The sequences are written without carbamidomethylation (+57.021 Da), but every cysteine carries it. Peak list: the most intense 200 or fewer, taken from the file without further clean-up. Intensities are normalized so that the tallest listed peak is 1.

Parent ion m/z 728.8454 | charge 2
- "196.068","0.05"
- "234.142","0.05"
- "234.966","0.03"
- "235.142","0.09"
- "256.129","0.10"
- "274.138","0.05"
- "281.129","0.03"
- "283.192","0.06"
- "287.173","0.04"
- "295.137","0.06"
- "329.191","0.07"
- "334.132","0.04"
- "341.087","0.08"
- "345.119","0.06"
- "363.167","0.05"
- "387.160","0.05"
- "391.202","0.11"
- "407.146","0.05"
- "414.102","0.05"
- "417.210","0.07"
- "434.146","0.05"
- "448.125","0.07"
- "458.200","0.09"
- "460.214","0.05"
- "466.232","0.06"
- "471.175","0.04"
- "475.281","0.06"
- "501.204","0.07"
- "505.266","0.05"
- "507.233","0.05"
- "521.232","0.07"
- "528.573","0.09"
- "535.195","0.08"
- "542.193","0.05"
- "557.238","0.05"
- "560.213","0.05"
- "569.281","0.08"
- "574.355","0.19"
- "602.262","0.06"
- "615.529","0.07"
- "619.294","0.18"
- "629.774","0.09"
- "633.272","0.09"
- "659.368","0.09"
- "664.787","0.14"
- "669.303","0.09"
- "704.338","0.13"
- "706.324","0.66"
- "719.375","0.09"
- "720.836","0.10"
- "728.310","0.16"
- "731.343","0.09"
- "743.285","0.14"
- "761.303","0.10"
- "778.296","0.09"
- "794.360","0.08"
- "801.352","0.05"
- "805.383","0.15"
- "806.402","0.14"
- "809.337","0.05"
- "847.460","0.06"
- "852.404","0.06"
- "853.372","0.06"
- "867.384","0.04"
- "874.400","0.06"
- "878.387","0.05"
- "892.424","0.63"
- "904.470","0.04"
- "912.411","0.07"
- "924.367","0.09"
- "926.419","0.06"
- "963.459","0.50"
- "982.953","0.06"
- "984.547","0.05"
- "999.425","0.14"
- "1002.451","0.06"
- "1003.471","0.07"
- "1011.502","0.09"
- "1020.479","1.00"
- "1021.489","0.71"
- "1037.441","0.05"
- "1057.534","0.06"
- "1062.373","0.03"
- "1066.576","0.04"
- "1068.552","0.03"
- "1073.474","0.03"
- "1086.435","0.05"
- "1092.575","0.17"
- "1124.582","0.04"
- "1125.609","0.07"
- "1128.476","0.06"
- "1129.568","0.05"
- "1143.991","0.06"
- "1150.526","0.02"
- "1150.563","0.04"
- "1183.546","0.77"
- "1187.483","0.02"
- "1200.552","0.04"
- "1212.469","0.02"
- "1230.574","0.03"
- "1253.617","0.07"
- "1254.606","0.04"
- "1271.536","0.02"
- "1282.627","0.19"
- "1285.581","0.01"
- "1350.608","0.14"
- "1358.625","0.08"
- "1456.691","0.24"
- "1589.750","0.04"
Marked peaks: 619.294 y5, 706.324 y6 +S, 805.383 y7 +V, 892.424 y8 +S, 963.459 y9 +A, 1020.479 y10 +G, 1183.546 y11 +Y, 1282.627 y12 +V, 274.138 b3 +SSV, 602.262 y5-NH3, 874.400 y8-H2O, 1003.471 y10-NH3, 256.129 b3-H2O, 1021.489 y10 M+1
Matches:
  SSVYGASVSDEDLK, very high, 99%
Mods: none | Mass error: +2.3 ppm | Intensity explained: 44% | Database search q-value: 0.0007 | Protein: MICOS complex subunit Mic19 (Chchd3, Q9CRB9) | Organism: Mus musculus | Residues whose order the peaks leave open: D10-K14

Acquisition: The origin of the sample is Mus musculus. Digestion: trypsin. Measured on timsTOF Pro. The peak lists were processed by MaxQuant, which moves fragments of known charge to their 1+ m/z.